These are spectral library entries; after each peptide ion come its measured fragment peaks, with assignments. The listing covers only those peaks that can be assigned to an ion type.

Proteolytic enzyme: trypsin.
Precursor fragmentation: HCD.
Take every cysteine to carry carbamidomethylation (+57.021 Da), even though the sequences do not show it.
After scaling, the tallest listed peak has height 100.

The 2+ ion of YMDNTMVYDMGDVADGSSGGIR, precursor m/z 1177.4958
175.119	13	y1
216.100	7	int(NT)
230.079	5	int(DN)
233.096	4	int(TM)
267.117	18	a2
295.112	13	b2
313.117	9	int(DNT-H2O)
331.126	12	int(DNT)
345.228	3	y3
361.118	5	int(MDN)
410.140	10	b3
462.169	13	int(MDNT)
489.277	6	y5
524.181	5	b4
576.307	3	y6
597.236	4	a5
607.220	9	b5-H2O
608.208	9	b5-NH3
625.230	10	b5
633.333	66	y7
738.252	6	b6-H2O
739.252	10	b6-NH3
748.361	15	y8
756.269	6	b6
819.401	27	y9
837.323	4	b7-H2O
838.316	7	b7-NH3
855.344	4	b7
918.464	31	y10
1033.484	10	y11
1090.513	45	y12
1221.554	40	y13
1336.584	45	y14
1481.627	5	y15-H2O
1482.616	5	y15-NH3
1499.647	100	y15
1598.725	48	y16
1729.774	24	y17
1830.805	8	y18
Confidence: 99%

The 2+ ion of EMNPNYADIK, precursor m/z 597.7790
129.102	73	y1-H2O
130.086	57	y1-NH3
136.076	73	imm(Y)
147.113	75	y1
233.095	86	a2
243.082	19	b2-H2O
260.197	79	y2
261.091	23	b2
357.123	32	b3-H2O
375.226	15	y3
410.714	34	y7++
446.267	14	y4
561.233	48	int(PNYAD)
609.321	26	y5
723.364	14	y6
820.424	100	y7
917.430	16	y8-NH3
934.460	23	y8
Confidence: 99%